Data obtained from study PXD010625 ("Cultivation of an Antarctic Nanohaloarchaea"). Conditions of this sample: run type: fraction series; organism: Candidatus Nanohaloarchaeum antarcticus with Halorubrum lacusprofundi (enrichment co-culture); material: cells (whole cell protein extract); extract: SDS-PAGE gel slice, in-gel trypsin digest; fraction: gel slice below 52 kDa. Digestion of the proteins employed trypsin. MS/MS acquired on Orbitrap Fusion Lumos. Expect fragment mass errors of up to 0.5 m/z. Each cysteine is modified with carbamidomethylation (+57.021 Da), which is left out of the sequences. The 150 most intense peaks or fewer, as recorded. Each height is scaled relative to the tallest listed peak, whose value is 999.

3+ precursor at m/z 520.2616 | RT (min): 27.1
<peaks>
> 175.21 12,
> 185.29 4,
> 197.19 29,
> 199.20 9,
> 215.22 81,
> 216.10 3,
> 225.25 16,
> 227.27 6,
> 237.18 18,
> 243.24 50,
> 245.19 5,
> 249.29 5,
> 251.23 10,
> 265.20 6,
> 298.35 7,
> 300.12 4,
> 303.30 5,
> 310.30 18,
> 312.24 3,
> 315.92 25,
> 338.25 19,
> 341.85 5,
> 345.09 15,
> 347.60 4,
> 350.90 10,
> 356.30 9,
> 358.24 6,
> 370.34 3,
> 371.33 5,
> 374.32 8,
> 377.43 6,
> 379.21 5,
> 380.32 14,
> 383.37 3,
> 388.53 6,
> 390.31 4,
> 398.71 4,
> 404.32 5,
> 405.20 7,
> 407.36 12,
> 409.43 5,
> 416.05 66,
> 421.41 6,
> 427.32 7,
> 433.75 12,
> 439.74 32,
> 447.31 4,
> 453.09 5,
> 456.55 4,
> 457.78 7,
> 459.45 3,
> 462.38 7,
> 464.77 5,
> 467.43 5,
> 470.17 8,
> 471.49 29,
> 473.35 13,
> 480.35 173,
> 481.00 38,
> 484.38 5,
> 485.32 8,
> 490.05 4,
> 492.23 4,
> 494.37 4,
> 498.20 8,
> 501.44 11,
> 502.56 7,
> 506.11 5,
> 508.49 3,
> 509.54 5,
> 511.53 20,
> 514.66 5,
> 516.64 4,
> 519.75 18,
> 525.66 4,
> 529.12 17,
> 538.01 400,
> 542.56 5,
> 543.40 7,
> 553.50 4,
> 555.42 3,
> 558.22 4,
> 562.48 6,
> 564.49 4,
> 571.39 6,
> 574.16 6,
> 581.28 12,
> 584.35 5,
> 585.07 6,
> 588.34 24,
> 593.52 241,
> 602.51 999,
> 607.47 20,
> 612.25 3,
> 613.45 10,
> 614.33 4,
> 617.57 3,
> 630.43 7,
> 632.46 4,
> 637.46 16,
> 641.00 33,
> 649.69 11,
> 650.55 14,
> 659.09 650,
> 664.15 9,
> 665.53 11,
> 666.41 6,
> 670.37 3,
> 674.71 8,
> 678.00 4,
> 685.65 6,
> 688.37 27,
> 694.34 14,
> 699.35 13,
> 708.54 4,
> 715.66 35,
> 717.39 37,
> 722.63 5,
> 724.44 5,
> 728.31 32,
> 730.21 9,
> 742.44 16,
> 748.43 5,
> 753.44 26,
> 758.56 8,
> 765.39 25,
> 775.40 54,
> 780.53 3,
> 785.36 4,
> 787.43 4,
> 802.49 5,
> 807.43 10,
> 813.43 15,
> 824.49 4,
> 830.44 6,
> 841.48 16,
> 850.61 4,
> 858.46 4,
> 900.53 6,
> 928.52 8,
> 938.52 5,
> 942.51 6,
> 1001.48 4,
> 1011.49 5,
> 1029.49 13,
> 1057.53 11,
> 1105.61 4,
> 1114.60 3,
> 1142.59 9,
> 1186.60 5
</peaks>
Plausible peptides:
1. ELIEDEAEERGIR (0.99)
Modifications: none
Molecular formula: C64H107N19O26
Theoretical neutral mass: 1557.7635 Da
Observed mass: 1557.763 Da
Assignments: 215.22 = a2; 243.24 = b2; 315.92 = y5²⁺; 416.05 = y7²⁺; 439.74 = y11³⁺; 480.35 = y8²⁺; 538.01 = y9²⁺; 593.52 = y10-H2O²⁺; 602.51 = y10²⁺; 659.09 = y11²⁺; 715.66 = y12²⁺